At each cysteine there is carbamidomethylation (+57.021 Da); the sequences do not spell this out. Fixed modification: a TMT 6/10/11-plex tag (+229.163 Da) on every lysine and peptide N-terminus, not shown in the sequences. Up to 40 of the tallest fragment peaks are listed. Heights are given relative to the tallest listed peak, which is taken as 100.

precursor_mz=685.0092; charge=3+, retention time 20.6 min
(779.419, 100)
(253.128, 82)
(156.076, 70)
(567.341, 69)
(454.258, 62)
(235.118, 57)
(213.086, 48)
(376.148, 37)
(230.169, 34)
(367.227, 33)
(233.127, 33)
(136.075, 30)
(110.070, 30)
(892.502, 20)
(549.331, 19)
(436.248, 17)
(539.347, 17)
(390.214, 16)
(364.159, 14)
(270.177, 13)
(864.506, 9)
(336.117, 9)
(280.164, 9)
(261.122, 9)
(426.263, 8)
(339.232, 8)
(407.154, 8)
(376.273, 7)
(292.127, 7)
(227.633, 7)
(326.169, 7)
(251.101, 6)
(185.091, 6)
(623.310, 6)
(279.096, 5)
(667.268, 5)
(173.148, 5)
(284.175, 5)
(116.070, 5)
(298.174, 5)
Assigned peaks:
m/z 779.419: b5
m/z 253.128: y2
m/z 156.076: y1
m/z 567.341: b3
m/z 454.258: b2
m/z 235.118: y2-H2O
m/z 213.086: int(PD)
m/z 376.148: int(PYD)
m/z 230.169: tag ion
m/z 367.227: b1
m/z 233.127: int(PY-CO)
m/z 136.075: Imm-Y
m/z 110.070: Imm-H
m/z 892.502: b6
m/z 549.331: b3-H2O
m/z 436.248: b2-H2O
m/z 539.347: a3
m/z 390.214: b5++
m/z 364.159: y3-H2O
m/z 864.506: a6
m/z 336.117: int(DYG)
m/z 280.164: int(SLP-H2O)
m/z 261.122: int(PY)
m/z 426.263: a2
m/z 339.232: a1
m/z 407.154: int(DYGA)
m/z 292.127: int(YGA)
m/z 227.633: b2++
m/z 326.169: int(LPD)
m/z 251.101: int(YD-CO)
m/z 185.091: int(PD-CO)
m/z 623.310: y6
m/z 279.096: int(YD)
m/z 667.268: int(PYDYGA)
m/z 284.175: b3++
m/z 298.174: int(SLP)
ID: HSLPDLPYDYGALEPH
Confidence: 99%
Other possibilities: n/a
Elemental formula: C92[13C]4H138N21[15N]O28
Monoisotopic mass: 2052.0155 Da
Precursor error: -4.8 ppm
Backbone bonds with an ion: 8 of 15
Observed mass: 2052.006 Da
Termini: one end was not made by the enzyme
Stretches of unproven order: P4-D5, P7-Y10, G11-E14

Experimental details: Proteins were digested with trypsin. The fragmentation method was HCD.